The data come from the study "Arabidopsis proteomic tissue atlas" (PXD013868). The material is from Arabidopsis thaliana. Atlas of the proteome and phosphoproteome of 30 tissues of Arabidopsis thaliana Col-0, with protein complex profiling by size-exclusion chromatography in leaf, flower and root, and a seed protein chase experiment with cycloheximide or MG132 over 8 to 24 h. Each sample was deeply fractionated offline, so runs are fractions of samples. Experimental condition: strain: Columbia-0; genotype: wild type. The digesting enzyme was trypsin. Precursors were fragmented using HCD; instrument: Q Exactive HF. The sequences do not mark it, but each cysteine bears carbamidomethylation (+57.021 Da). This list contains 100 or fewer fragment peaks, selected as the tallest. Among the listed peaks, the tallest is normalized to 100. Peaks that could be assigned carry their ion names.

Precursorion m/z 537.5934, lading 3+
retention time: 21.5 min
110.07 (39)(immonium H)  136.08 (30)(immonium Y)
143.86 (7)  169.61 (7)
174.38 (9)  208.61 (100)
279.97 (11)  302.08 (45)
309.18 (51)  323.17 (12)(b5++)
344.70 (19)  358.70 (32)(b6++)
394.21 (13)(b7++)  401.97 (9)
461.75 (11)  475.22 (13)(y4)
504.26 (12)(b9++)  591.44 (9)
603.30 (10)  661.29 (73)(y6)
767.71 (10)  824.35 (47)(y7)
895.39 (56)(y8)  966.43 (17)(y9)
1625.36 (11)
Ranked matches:
1) HKEHIAAYGEGNER 90%
Elemental formula: C68H103N23O23 | Calculated mass: 1609.7597 Da | Precursor mass error: -0.8 ppm | Share of listed intensity explained: 53% | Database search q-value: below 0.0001 | Neutral mass: 1609.758 Da